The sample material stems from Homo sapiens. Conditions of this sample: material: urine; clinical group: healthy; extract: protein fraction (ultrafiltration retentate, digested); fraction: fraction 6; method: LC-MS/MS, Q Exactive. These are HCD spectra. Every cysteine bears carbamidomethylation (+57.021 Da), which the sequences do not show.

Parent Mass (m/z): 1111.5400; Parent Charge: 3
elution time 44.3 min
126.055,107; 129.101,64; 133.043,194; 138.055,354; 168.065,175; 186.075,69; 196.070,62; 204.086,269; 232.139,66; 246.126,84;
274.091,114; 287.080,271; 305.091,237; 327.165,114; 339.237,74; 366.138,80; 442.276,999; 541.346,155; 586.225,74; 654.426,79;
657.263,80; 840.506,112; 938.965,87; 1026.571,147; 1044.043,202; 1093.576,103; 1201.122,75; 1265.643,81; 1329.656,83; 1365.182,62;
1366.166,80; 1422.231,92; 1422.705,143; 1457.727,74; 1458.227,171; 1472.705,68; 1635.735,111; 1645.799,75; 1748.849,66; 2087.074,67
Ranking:
1) GSCIAN(deam)AEEVDVPIKLYCNGDGEWLVPIGR - 60%
2) GSCIANAEEVDVPIKLYCNGDGEWLVPIGR via the M+1 peak - 40%
A deamidated peptide is hard to tell from a heavier isotope of the unmodified one.
Peak identities (top candidate): 232.14 [y2] | 442.28 [y4] | 541.35 [y5] | 654.43 [y6] | 840.51 [y7] | 1026.57 [y9] | 1472.71 [y13] | 1635.74 [y14] | 1748.85 [y15] | 938.97 [y16(2+)] | 2087.07 [y18] | 1044.04 [y18(2+)] | 1093.58 [y19(2+)] | 1329.66 [y23(2+)] | 1365.18 [y24(2+)] | 1422.71 [y25(2+)] | 1458.23 [y26(2+)] | 305.09 [b3] | 287.08 [b3-H2O] | 586.23 [b6-H2O] | 657.26 [b7-H2O] | 339.24 [internal PIK] | 133.04 [immonium C(cam)]